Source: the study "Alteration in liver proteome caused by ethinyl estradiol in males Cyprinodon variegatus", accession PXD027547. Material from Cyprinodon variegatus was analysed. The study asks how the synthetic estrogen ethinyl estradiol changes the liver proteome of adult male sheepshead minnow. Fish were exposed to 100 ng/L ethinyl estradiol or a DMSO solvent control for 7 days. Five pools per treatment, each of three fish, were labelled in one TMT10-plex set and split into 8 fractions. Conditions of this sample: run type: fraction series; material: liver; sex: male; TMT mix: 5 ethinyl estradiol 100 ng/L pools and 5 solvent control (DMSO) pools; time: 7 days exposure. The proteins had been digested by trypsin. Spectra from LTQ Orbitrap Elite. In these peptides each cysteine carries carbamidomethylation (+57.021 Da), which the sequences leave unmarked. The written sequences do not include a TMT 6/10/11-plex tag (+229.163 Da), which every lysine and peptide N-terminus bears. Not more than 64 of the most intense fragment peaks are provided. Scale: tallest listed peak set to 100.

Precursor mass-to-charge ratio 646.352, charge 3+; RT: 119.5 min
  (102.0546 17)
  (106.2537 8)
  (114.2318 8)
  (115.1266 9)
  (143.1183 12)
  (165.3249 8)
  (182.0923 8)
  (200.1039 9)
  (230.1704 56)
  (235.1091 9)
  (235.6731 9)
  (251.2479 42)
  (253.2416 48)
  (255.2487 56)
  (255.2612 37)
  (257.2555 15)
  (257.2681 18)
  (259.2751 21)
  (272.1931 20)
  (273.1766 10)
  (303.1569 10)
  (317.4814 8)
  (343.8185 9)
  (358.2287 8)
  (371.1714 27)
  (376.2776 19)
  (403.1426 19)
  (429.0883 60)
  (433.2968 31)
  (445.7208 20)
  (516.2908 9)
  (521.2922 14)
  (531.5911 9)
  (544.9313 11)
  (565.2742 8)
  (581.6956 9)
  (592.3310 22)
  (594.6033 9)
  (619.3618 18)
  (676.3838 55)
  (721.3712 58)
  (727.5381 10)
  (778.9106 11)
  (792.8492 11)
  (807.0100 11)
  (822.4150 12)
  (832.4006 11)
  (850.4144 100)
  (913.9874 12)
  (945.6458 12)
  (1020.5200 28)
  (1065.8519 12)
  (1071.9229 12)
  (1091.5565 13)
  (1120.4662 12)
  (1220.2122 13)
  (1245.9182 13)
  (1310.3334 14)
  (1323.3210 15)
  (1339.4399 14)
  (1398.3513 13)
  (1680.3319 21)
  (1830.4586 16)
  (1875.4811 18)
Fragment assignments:
y1+ +K 376.2776
y2+ +G 433.2968
y4+ +AD 619.3618
y5+ +G 676.3838
b1+ +Q 358.2287
b2+ +Y 521.2922
b3+ +A 592.3310
b4+ +E 721.3712
b5+ +E 850.4144
b7+ +LG 1020.5200
b8+ +A 1091.5565
b5-H2O+ 832.4006
a5+ 822.4150
int GAA 200.1039
imm. E 102.0546
tag ion 230.1704
Match: QYAEELGAAVGADGK, 99%
PTMs: only the fixed ones
Intensity explained: 38%
Bond coverage: 11 of 14
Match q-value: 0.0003
Organism: Cyprinodon variegatus
Observed mass: 1936.034 Da